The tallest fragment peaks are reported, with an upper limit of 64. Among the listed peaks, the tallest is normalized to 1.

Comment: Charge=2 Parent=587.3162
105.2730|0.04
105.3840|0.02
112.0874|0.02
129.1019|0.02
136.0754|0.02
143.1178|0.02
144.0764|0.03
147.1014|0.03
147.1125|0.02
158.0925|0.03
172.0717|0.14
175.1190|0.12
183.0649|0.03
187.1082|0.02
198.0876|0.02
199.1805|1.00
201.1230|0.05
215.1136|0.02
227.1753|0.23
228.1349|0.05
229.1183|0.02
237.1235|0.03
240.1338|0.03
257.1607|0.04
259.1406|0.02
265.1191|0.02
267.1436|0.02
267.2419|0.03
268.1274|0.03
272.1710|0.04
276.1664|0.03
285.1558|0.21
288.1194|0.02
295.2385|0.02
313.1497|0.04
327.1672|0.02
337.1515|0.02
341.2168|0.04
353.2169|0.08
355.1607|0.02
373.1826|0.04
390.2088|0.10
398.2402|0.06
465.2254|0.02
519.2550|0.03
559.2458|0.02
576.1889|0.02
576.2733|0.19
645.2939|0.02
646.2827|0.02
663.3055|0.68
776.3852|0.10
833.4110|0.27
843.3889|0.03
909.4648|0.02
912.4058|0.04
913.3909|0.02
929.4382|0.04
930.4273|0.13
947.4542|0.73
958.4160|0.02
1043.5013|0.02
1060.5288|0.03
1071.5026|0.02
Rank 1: LINGLSGENTR (prob. 99%)
PTMs: none; Monoisotopic mass: 1172.6149 Da; Explained intensity: 84%; Cleavages seen: 10 of 10; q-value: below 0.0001; Neutral mass: 1172.618 Da
Assigned peaks:
a(2)	199.18
y(9)	947.45
y(6)	663.31
y(8)	833.41
b(2)	227.18
int ING	285.16
y(5)	576.27
int NG	172.07
y(9)-NH3	930.43
y(1)	175.12
y(7)	776.39
y(3)	390.21
b(4)	398.24
int LS	201.12
int IN	228.13
y(9)-H2O	929.44
b(3)	341.22
y(3)-NH3	373.18
int NG-CO	144.08
y(10)	1060.53
y(1)-NH3	158.09
y(2)	276.17
y(4)	519.26
y(2)-NH3	259.14
imm R-NH3	112.09
y(6)-NH3	646.28
y(10)-NH3	1043.50
y(6)-H2O	645.29
y(5)-NH3	559.25
y(9)-H2O^2	465.23

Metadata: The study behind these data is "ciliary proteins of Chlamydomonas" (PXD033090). Sampled organism(s): Chlamydomonas reinhardtii. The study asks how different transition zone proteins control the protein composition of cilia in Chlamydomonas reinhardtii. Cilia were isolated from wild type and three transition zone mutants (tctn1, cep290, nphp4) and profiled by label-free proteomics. Conditions of this sample: strain: 21gr (CC-1690, mt+); genotype: wild type; material: cilia. enzyme=trypsin. MS/MS on Q Exactive HF, fragmentation by HCD.